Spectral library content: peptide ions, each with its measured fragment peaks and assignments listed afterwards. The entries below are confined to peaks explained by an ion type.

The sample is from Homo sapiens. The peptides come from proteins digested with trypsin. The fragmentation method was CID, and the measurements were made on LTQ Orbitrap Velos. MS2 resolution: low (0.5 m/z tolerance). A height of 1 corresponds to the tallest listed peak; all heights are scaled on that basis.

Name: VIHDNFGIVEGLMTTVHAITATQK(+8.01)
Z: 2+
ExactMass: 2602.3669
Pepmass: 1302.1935
x: [556.28,579.16,669.45,722.37,726.35,727.47,740.45,766.44,783.42,877.52,896.39,897.43,967.55,976.63,978.34,995.47,1077.62,1118.66,1124.54,1125.63,1178.67,1179.61,1196.48,1425.69,1426.68,1479.66,1480.68,1591.72,1608.70,1707.83,1708.77,1863.79,1864.78,1877.90,1878.92]
height: [0.199,0.191,0.399,0.177,0.496,0.163,0.356,0.215,0.538,0.505,0.637,0.337,0.157,0.182,0.167,0.338,0.193,0.221,0.633,0.207,0.438,0.213,0.449,0.369,0.277,1.000,0.773,0.283,0.608,0.860,0.589,0.210,0.166,0.437,0.366]
annotation: ["y5","b5","y6","y7-H2O","b6","b6 M+1","y7","b7-NH3","b7","y8","b8","b8 M+1","a9","y9","b9-NH3","b9","y10","y21-H2O++","b10","b10 M+1","y11","y11 M+1","y22++","b13","b13 M+1","y14","y14 M+1","y15-NH3","y15","y16","y16 M+1","b17","b17 M+1","y18","y18 M+1"]
How sure: 99%

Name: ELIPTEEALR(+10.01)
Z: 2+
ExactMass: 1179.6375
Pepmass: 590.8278
x: [215.12,225.16,243.11,338.06,356.25,413.27,469.51,498.20,554.24,627.25,628.27,728.34,807.35,825.36,826.36,938.41,939.38]
height: [0.094,0.032,0.115,0.044,0.067,0.742,0.097,0.076,0.022,0.082,0.029,0.075,0.024,1.000,0.323,0.065,0.027]
annotation: ["a2","b2-H2O","b2","b3-H2O","b3","y7++","y8++","y4","b5","y5","y5 M+1","y6","y7-H2O","y7","y7 M+1","y8","y8 M+1"]
How sure: 99%

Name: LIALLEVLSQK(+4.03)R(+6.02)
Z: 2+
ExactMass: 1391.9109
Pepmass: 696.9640
x: [227.14,298.30,411.32,435.20,441.31,510.26,528.27,529.30,583.65,640.50,641.46,642.46,653.50,740.48,741.48,752.56,753.63,851.53,865.70,869.56,870.51,982.62,983.63,1095.67,1096.80,1166.75,1167.74]
height: [0.143,0.291,0.154,0.069,0.106,0.098,0.621,0.140,0.483,0.298,0.613,0.224,0.105,0.679,0.218,0.184,0.084,0.098,0.189,1.000,0.326,0.519,0.218,0.138,0.063,0.330,0.159]
annotation: ["b2","b3","b4","y7++","y3","y4-H2O","y4","y4 M+1","y10++","y11++","y5","y5 M+1","b6","y6","y6 M+1","b7","b7 M+1","y7-H2O","b8","y7","y7 M+1","y8","y8 M+1","y9","y9 M+1","y10","y10 M+1"]
How sure: 99%

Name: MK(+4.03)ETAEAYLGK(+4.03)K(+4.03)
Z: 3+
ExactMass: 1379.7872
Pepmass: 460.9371
x: [135.99,264.26,340.33,344.14,383.38,393.28,466.27,494.82,550.14,559.44,565.35,616.46,617.51,625.11,687.58,694.37,765.35,816.56]
height: [0.126,0.078,0.484,0.262,0.105,0.090,0.068,0.159,0.715,0.637,0.127,0.618,0.241,1.000,0.260,0.126,0.219,0.097]
annotation: ["Y immonium","b2","y3","y6++","b7++","b3","a4","y9++","b10++","y10++","b5","y5","y5 M+1","y11++","y6","b6","b7","y7"]
How sure: 99%

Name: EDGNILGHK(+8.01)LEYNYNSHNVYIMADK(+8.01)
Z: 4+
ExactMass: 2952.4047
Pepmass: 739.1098
x: [472.18,511.17,585.16,682.19,706.94,748.20,752.53,771.76,789.05,809.43,846.78,847.42,848.31,870.51,904.08,935.01,942.25,961.40,962.45,991.61]
height: [0.075,0.434,0.173,0.068,0.214,0.251,0.171,0.497,0.073,1.000,0.248,0.190,0.109,0.378,0.412,0.188,0.067,0.250,0.161,0.323]
annotation: ["y4","b5-H2O","y5","b7-NH3","y17+++","y6","y18+++","y19+++","y13++","y20+++","y21+++","y7","y7 M+1","y14++","y23+++","y15++","y24+++","y8","y8 M+1","y16++"]
How sure: 99%

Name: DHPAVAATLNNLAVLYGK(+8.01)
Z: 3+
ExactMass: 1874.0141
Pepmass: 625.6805
x: [253.18,375.31,488.12,520.19,587.30,591.09,658.32,659.32,662.32,663.27,694.54,751.08,763.36,771.49,772.55,832.65,885.54,999.44]
height: [0.135,0.203,0.354,0.194,0.505,0.260,1.000,0.243,0.222,0.122,0.436,0.458,0.230,0.284,0.122,0.495,0.176,0.277]
annotation: ["b2","y3","y4","b5","y5","b6","y6","y6 M+1","b7","b7 M+1","b14++","b15++","b8 or y15++","y7","y7 M+1","b16++","y8","y9"]
How sure: 99%